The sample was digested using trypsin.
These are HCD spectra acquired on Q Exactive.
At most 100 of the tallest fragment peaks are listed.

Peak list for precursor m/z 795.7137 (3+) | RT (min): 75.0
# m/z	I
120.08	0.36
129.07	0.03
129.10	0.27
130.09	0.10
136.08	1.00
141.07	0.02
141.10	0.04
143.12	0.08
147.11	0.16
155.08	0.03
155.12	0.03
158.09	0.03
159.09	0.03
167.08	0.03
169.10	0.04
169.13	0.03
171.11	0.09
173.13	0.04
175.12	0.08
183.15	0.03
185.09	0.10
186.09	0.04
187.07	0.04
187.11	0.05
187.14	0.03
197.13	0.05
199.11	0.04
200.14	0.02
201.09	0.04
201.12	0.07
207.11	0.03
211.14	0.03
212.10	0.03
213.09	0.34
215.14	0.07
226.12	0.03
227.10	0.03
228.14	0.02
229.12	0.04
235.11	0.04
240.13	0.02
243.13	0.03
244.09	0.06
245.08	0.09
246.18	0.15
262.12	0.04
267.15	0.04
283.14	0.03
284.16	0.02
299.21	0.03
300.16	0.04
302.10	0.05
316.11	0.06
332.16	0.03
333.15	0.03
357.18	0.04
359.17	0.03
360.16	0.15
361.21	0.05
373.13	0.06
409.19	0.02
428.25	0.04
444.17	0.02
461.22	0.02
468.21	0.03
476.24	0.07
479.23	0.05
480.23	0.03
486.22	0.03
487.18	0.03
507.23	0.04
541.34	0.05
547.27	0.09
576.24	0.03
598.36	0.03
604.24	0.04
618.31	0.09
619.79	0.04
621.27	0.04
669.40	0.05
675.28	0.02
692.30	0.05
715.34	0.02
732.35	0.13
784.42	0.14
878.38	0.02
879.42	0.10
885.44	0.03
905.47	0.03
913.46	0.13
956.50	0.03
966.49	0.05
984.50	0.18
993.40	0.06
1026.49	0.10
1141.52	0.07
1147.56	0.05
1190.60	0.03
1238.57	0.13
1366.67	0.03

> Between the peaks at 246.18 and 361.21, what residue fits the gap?
The distance between the peaks is 115.03, which fits the residue mass of aspartate (D), 115.03.

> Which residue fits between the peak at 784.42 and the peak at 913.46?
A gap of 129.04 fits glutamate (E), residue mass 129.04.

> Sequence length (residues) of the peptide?
22 residues.

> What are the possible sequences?
#1 KAVELGADEAYPDFFNAADDVK: near certain, 99%

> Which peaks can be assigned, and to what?
- 147.11: y1
- 246.18: y2
- 361.21: y3
- 476.24: y4
- 547.27: y5
- 618.31: y6
- 732.35: y7
- 879.42: y8
- 1026.49: y9
- 1141.52: y10
- 1238.57: y11
- 619.79: y11^2
- 200.14: b2
- 299.21: b3
- 428.25: b4
- 541.34: b5
- 598.36: b6
- 669.40: b7
- 784.42: b8
- 913.46: b9
- 984.50: b10
- 1147.56: b11
- 129.10: y1-H2O
- 130.09: y1-NH3
- 141.10: b3-H2O^2
- 966.49: b10-H2O
- 956.50: a10
- 129.07: int. GA
- 143.12: int. AV-CO
- 158.09: int. NA-CO
- 171.11: int. AV
- 185.09: int. PD-CO
- 186.09: int. NA
- 187.07: int. AD
- 201.09: int. EA
- 201.12: int. VE-CO
- 207.11: int. AY-CO
- 213.09: int. PD
- 215.14: int. EL-CO
- 229.12: int. VE
- 235.11: int. AY
- 243.13: int. EL
- 244.09: int. GAD
- 245.08: int. DE
- 262.12: int. FN
- 300.16: int. AVE
- 302.10: int. ADD
- 316.11: int. ADE
- 332.16: int. AYP
- 333.15: int. FNA
- 357.18: int. LGAD
- 360.16: int. PDF
- 373.13: int. GADE
- 409.19: int. FFN
- 480.23: int. FFNA
- 507.23: int. PDFF
- 621.27: int. PDFFN
- 692.30: int. PDFFNA
- 120.08: Imm-F
- 136.08: Imm-Y

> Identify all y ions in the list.
y1, y2, y3, y4, y5, y6, y7, y8, y9, y10 and y11.

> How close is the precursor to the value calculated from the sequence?
Since the calculated m/z is 795.7130, the error works out to +0.9 ppm.

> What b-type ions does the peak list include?
b2, b3, b4, b5, b6, b7, b8, b9, b10 and b11.

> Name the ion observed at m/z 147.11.
m/z 147.11 is assigned as y1, that is, the last residue (K), charge 1+.